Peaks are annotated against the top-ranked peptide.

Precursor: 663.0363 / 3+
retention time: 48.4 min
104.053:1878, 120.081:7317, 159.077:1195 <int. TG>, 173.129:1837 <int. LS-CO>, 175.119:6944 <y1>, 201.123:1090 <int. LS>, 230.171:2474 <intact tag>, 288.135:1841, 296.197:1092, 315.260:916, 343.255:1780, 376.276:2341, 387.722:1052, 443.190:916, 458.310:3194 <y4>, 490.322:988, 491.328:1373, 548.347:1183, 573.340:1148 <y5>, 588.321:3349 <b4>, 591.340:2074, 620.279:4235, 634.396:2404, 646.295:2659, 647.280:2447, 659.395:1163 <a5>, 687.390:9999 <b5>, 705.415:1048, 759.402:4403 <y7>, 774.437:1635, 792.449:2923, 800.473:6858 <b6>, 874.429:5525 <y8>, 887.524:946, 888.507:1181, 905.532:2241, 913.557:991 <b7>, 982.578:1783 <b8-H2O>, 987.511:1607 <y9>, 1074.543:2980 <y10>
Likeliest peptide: [TMT6plex]-EATGVLLSIDGEDGIIR
Chance of being right: 0.99
Theoretical neutral mass: 1986.0836 Da | Intensity explained: 55% | Cleavages seen: 10 of 16 | Protein match: Transcription elongation factor SPT5 (Supt5h, A0A8I5ZR84) | Protein's organism: Rattus norvegicus | Residues the ladder does not order: E1-G4, G11-E12, G14-I16

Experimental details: Derived from Rattus norvegicus. Experimental condition: material: adenohypophysis; multiplexed conditions: negative control and GnRH (gonadorelin) treated. Digestion enzyme: trypsin. Instrument: Q Exactive HF, HCD.